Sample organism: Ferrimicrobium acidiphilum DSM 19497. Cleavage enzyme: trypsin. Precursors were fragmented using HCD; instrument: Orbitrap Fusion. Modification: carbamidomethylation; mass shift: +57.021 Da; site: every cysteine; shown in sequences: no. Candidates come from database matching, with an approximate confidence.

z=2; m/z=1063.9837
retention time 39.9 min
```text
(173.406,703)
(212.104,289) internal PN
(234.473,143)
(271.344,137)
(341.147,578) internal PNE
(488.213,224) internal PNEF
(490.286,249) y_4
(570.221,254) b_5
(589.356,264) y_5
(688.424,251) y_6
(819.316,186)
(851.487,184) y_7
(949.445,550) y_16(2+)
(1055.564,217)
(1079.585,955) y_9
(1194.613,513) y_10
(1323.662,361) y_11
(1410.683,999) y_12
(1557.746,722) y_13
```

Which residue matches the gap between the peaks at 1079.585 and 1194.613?
The observed gap, 115.028, agrees with the residue mass of aspartate (D), 115.027.

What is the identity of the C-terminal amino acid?
Lysine, symbol K.

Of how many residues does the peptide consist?
It contains 18 residues.

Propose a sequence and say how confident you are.
NDPNEFSEDPMYVVELTK
P(correct): 99%

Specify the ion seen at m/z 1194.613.
The peak at m/z 1194.613 is assigned to y_10, which represents the last 10 residues (DPMYVVELTK), charge 1+.

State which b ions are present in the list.
b5.